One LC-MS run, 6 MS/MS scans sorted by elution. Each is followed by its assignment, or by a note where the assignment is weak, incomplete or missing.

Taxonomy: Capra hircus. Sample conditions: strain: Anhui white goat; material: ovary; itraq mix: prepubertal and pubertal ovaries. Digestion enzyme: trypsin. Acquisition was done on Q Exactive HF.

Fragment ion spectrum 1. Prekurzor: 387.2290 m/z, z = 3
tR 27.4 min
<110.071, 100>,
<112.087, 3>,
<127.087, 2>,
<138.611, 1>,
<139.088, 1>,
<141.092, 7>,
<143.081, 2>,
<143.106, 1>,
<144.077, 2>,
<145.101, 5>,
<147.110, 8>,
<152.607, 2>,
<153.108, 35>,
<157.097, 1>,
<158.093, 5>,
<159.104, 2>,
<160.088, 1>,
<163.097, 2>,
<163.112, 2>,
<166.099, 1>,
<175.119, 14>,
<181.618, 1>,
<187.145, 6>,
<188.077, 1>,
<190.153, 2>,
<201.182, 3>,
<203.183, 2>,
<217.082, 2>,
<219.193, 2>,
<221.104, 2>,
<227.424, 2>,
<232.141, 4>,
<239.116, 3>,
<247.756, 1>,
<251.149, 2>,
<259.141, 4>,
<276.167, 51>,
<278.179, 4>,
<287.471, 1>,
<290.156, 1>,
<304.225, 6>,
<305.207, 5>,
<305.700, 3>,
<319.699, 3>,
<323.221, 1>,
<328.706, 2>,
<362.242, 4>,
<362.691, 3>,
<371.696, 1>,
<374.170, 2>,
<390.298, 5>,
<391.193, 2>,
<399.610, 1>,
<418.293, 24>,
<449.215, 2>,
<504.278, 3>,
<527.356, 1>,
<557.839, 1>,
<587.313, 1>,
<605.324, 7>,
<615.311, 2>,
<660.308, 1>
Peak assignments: y1 (175.119), y2 (276.167), y3 (391.193), y4 (504.278), y5 (605.324), y6++ (371.696), b1 (418.293), b2++ (278.179), b3++ (328.706), y1-NH3 (158.093), y2-NH3 (259.141), y3-NH3 (374.170), y5-H2O (587.313), y6-H2O++ (362.691), b3-H2O++ (319.699), a1 (390.298), a2 (527.356), int(DT) (217.082), int(HT-H2O) (221.104), int(HT) (239.116), imm. H (110.071), imm. R-NH3 (112.087)
First choice: [iTRAQ8plex]-LHTLDTR (confidence 0.90)
PTMs: an iTRAQ 8-plex tag on the N-terminus
Precursor error: -1.0 ppm
Precursor neutral mass: 1158.665 Da

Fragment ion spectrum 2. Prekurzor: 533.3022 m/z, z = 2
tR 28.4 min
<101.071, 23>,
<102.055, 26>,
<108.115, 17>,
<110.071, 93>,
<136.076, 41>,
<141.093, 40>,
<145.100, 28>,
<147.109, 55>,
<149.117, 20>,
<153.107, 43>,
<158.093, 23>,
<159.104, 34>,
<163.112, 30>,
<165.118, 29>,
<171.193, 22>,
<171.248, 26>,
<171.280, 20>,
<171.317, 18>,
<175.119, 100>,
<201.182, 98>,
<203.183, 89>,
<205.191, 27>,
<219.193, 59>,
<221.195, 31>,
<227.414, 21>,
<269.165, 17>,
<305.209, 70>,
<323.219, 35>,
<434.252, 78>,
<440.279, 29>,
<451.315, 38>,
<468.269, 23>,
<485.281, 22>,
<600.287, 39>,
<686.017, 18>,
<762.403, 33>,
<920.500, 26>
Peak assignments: none
First choice: none found
Precursor neutral mass: 1064.590 Da

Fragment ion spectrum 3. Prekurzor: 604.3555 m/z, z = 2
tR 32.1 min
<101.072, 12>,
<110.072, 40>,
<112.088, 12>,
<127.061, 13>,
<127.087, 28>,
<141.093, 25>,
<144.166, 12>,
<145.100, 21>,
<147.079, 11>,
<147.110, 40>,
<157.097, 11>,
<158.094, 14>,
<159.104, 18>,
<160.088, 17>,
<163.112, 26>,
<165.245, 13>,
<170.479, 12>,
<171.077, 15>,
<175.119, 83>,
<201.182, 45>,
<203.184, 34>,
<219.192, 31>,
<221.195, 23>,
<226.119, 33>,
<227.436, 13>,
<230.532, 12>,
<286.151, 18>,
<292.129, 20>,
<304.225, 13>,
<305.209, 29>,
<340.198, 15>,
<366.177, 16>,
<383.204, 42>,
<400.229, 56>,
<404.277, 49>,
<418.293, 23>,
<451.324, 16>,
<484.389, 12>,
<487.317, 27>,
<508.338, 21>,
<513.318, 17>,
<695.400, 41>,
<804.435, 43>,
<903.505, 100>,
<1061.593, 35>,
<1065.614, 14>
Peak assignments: y1 (175.119), y3 (400.229), y4 (513.318), y6 (804.435), b1 (404.277), b3 (695.400), y1-NH3 (158.094), y2-NH3 (286.151), y3-NH3 (383.204), imm. Q (101.072), imm. R-NH3 (112.088)
First choice: [iTRAQ8plex]-VYQIPQR (confidence 0.40)
Precursor neutral mass: 1206.696 Da

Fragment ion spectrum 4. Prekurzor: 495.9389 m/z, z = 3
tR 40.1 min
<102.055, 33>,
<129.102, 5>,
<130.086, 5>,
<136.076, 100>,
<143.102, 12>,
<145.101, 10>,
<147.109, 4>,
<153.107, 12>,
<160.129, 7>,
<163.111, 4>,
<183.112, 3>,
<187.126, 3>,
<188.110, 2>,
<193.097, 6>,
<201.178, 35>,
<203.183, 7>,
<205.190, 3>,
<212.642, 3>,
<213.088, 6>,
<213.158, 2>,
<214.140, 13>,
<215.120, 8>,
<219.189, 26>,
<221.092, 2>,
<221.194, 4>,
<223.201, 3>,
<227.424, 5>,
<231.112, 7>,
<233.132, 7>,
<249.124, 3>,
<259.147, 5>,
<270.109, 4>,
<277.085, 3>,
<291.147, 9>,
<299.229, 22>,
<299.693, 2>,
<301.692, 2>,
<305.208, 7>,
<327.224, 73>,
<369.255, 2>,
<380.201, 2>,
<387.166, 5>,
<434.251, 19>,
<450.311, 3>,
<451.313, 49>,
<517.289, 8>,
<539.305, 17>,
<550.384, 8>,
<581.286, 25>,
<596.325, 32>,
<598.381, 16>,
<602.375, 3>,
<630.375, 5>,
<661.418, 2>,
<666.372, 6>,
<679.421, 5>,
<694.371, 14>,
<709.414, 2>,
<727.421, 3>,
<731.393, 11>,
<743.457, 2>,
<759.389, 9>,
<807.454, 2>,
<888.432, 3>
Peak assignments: y1 (451.313), y2 (598.381), y2++ (299.693), y3 (727.421), b1 (434.251), b4 (759.389), b4++ (380.201), b5 (888.432), y3-H2O (709.414), a4 (731.393), imm. E (102.055), whole tag (305.208)
First choice: [iTRAQ8plex]-ESHTEFK[iTRAQ8plex] (confidence 0.35)
Precursor neutral mass: 1484.795 Da

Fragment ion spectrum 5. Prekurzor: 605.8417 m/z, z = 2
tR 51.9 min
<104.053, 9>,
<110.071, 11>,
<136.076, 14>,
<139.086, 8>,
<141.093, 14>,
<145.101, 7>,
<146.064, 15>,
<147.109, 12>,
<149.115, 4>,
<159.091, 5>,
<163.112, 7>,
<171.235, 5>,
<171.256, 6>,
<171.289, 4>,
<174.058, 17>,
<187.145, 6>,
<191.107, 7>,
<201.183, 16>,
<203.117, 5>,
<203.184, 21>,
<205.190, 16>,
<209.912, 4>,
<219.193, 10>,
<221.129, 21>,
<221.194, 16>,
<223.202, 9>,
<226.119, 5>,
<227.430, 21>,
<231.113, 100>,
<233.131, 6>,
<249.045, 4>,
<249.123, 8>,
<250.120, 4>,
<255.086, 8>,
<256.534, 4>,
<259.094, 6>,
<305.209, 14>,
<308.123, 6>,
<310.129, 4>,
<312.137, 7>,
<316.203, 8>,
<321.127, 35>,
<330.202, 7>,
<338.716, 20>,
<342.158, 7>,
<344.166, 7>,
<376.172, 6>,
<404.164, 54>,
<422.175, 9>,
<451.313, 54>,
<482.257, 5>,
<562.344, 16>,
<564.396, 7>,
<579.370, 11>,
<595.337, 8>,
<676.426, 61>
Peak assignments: y1 (451.313), y2 (579.370), y3 (676.426), b1 (174.058), b2 (321.127), b3 (422.175), y2-NH3 (562.344), b3-H2O (404.164), a1 (146.064), imm. M (104.053)
First choice: [Acetyl]-MFTLPQK[iTRAQ8plex] (confidence 0.80)
Precursor neutral mass: 1209.669 Da

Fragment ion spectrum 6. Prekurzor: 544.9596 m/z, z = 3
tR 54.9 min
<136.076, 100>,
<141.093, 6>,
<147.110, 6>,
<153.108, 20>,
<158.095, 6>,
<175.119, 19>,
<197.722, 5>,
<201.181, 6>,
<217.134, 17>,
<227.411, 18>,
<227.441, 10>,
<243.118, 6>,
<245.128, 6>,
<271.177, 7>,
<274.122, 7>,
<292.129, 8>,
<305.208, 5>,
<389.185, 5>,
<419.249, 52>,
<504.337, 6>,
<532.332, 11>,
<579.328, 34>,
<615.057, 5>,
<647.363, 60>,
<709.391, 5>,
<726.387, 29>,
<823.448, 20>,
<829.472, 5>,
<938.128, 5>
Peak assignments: y1 (175.119), y5 (579.328), y6 (726.387), y7 (823.448), b1 (419.249), b2 (532.332), b3 (647.363), y1-NH3 (158.095), y2-NH3 (271.177), a2 (504.337), int(PF-CO) (217.134), int(PF) (245.128), int(FGS) (292.129), imm. Y (136.076)
First choice: [iTRAQ8plex]-NLDYPFGSFLR (confidence 0.95)
PTMs: an iTRAQ 8-plex tag on the N-terminus
Precursor error: -2.7 ppm
Protein: N-acylethanolamine-hydrolyzing acid amidase (NAAA, A0A8C2QR44)
Position in protein: 172-182
Species: Capra hircus
Precursor neutral mass: 1631.857 Da